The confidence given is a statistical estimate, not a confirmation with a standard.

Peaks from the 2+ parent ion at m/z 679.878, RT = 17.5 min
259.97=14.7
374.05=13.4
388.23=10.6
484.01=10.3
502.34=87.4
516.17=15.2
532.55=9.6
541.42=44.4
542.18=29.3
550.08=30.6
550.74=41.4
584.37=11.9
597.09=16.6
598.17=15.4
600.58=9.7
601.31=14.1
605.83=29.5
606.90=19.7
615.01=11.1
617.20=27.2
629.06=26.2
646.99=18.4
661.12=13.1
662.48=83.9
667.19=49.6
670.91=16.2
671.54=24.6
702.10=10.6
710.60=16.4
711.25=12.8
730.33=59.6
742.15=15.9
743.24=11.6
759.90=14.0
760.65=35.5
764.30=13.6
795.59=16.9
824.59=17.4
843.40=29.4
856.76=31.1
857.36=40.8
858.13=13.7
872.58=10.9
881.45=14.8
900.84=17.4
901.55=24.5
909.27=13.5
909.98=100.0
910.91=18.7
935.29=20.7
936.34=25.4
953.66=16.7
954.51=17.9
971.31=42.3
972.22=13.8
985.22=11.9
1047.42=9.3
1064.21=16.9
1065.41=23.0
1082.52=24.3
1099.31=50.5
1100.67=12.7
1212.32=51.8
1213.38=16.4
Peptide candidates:
1) MQQQILDKNIK - 0.50
2) MQQQILDKNLK - 0.50
The sequence fits with Ile and with Leu.
Peaks accounted for under the best match:
259.97=14.7 [b2 or y2]
374.05=13.4 [y3]
388.23=10.6 [b3]
484.01=10.3 [?]
502.34=87.4 [y4]
516.17=15.2 [b4]
532.55=9.6 [?]
541.42=44.4 [?]
542.18=29.3 [?]
550.08=30.6 [y9^2 or b9^2]
550.74=41.4 [?]
584.37=11.9 [?]
597.09=16.6 [?]
598.17=15.4 [?]
600.58=9.7 [?]
601.31=14.1 [?]
605.83=29.5 [?]
606.90=19.7 [?]
615.01=11.1 [?]
617.20=27.2 [y5]
629.06=26.2 [b5]
646.99=18.4 [?]
661.12=13.1 [?]
662.48=83.9 [?]
667.19=49.6 [?]
670.91=16.2 [precursor-H2O^2]
671.54=24.6 [?]
702.10=10.6 [?]
710.60=16.4 [?]
711.25=12.8 [?]
730.33=59.6 [y6]
742.15=15.9 [b6]
743.24=11.6 [?]
759.90=14.0 [?]
760.65=35.5 [?]
764.30=13.6 [?]
795.59=16.9 [?]
824.59=17.4 [?]
843.40=29.4 [y7]
856.76=31.1 [?]
857.36=40.8 [b7]
858.13=13.7 [?]
872.58=10.9 [?]
881.45=14.8 [?]
900.84=17.4 [?]
901.55=24.5 [?]
909.27=13.5 [?]
909.98=100.0 [?]
910.91=18.7 [?]
935.29=20.7 [?]
936.34=25.4 [?]
953.66=16.7 [?]
954.51=17.9 [?]
971.31=42.3 [y8]
972.22=13.8 [y8 13C]
985.22=11.9 [b8]
1047.42=9.3 [?]
1064.21=16.9 [?]
1065.41=23.0 [?]
1082.52=24.3 [?]
1099.31=50.5 [y9 or b9]
1100.67=12.7 [?]
1212.32=51.8 [b10]
1213.38=16.4 [b10 13C]

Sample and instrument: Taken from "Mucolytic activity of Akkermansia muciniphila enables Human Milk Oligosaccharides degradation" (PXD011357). The material is from Akkermansia muciniphila ATCC BAA-835. Cell pellets lysed in SDS/DTT buffer by sonication; 40 µg protein run on a Bis-Tris gel, each lane cut into 3 slices, in-gel trypsin digestion; nLC-MS/MS on LTQ-Orbitrap XL, MaxQuant label-free quantification. Conditions of this sample: strain: Muc T (ATCC BAA-835); material: cells; genotype: wild type; medium: basal medium with 0.5% purified mucin; time: 15 h. Protein cleavage by trypsin. Acquired with CID fragmentation. Fragments were measured at unit resolution, so match them within 0.5 m/z.